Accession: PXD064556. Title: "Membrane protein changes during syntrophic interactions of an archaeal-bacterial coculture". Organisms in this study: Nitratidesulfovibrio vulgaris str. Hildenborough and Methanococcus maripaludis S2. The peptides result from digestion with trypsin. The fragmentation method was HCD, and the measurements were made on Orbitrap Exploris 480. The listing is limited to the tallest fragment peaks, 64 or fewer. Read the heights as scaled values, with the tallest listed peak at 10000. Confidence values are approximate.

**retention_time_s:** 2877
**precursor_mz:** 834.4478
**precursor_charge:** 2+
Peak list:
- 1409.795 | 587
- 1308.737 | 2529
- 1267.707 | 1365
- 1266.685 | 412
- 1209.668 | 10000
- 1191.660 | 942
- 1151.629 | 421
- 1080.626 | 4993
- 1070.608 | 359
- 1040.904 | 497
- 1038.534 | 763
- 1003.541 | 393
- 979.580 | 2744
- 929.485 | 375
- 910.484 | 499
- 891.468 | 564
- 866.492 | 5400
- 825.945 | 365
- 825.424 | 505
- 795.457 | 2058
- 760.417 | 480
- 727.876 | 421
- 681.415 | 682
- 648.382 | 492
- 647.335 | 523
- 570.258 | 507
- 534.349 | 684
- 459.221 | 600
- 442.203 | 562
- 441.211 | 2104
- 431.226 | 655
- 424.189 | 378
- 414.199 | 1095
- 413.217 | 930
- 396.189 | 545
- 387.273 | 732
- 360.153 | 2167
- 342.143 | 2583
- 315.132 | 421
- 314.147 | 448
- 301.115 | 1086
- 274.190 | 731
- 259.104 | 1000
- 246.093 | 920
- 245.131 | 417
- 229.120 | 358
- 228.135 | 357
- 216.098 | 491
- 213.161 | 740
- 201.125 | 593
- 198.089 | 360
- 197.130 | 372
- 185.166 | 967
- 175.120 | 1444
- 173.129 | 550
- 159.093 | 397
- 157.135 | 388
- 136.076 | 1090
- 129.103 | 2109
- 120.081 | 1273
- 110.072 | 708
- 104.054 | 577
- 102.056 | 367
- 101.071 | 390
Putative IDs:
#1 SGNTVETLANFFIVR - 99%
Molecular formula: C75H118N20O23 | Theoretical neutral mass: 1666.8679 Da | Mass error: +7.9 ppm | Intensity explained: 69% | Bond coverage: 12 of 14 | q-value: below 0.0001 | Source protein: Probable glucose-6-phosphate isomerase (pgi, Q6LXQ4) | Residues the ladder does not order: S1-N3
Peak assignments: imm E at 102.056; imm F at 120.081; internal TV-CO at 173.129; y1+ at 175.120; internal IV-CO at 185.166; internal NT-H2O at 198.089; internal TV at 201.125; internal IV at 213.161; internal NT at 216.098; internal VE at 229.120; b3+ at 259.104; y2+ at 274.190; b4-H2O+ at 342.143; b4+ at 360.153; y3+ at 387.273; a5+ at 431.226; b5-H2O+ at 441.211; b5+ at 459.221; y4+ at 534.349; b6-H2O+ at 570.258; y5+ at 681.415; y6+ at 795.457; y7+ at 866.492; y8+ at 979.580; y9+ at 1080.626; y10-H2O+ at 1191.660; y10+ at 1209.668; y11+ at 1308.737; y12+ at 1409.795